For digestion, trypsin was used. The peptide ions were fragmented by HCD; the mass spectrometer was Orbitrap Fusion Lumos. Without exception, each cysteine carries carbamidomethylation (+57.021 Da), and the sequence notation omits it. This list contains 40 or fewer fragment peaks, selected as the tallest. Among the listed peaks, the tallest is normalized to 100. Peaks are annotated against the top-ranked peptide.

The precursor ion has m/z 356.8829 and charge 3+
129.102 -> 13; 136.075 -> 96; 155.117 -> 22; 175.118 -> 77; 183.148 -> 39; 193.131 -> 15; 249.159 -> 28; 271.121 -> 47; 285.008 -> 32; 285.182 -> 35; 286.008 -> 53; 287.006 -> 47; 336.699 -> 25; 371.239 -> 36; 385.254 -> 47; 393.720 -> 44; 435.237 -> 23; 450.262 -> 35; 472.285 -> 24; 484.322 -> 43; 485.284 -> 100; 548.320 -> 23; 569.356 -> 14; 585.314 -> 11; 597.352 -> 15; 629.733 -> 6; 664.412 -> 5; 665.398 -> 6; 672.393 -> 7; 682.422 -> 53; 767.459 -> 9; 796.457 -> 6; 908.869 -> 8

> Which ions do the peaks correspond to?
175.118 → y(1) +R
385.254 → y(3) +PL
193.131 → y(3)(2+)
472.285 → y(4) +S
682.422 → y(6) +PL
485.284 → y(8)(2+) +MR
597.352 → b(5)
664.412 → y(6)-H2O
665.398 → y(6)-NH3
569.356 → a(5)

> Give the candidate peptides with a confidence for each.
VMRPLSPLR (very strong, 99%)

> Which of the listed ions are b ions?
b5.